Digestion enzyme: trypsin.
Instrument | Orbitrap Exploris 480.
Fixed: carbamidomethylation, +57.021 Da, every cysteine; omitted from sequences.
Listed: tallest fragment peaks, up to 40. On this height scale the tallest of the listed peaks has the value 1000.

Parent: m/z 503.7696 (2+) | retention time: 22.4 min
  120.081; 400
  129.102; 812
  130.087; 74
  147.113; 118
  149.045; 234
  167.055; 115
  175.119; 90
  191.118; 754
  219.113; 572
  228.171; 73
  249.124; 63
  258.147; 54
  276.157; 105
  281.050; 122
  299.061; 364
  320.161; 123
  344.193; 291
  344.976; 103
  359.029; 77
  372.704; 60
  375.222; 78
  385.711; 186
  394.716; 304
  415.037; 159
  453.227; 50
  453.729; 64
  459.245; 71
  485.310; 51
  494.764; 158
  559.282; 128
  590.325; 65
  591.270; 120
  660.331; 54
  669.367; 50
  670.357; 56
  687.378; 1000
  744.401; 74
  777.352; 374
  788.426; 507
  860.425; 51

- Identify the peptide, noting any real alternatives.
  AFTPTRGEK
Probability correct: 0.99

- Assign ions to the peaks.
  - y1, 147.113
- y2, 276.157
- y5, 590.325
- y6, 687.378
- y6^2, 344.193
- y7, 788.426
- y7^2, 394.716
- b2, 219.113
- b3, 320.161
- b8, 860.425
- y1-18, 129.102
- y1-17, 130.087
- y2-18, 258.147
- y6-18, 669.367
- y6-17, 670.357
- y7-18^2, 385.711
- y8-18^2, 459.245
- a2, 191.118
- parent-18^2, 494.764
- internal FT, 249.124
- imm(F), 120.081

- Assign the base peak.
  The annotation at m/z 687.378 is y6, which stands for the last 6 residues (PTRGEK), charge 1+.